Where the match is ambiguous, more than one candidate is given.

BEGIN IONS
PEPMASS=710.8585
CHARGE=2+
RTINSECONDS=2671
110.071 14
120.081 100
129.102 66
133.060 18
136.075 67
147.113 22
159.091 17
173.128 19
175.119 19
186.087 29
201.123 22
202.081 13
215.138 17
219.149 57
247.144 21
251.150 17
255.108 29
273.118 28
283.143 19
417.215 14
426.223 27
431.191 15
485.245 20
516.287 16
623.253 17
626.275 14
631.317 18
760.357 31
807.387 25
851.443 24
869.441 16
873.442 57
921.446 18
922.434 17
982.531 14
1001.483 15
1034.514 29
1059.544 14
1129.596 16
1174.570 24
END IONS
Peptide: VFDSVLEDLNNR (confident, 99%)
Mods: none
Chemical formula: C61H97N17O22
Matched intensity: 36%
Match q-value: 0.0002
Observed mass: 1419.702 Da
Residues the ladder does not order: V1-F2, S4-V5, L9-N11
What each peak is: 175.119 is y1, 516.287 is y4, 631.317 is y5, 760.357 is y6, 873.442 is y7, 1059.544 is y9, 1174.570 is y10, 247.144 is b2, 431.191 is b4-H2O, 219.149 is a2, 120.081 is imm(F)

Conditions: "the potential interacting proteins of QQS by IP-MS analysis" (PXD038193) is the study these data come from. Sampled organism(s): Arabidopsis thaliana. enzyme=trypsin. Acquisition details: instrument LTQ, fragmentation HCD.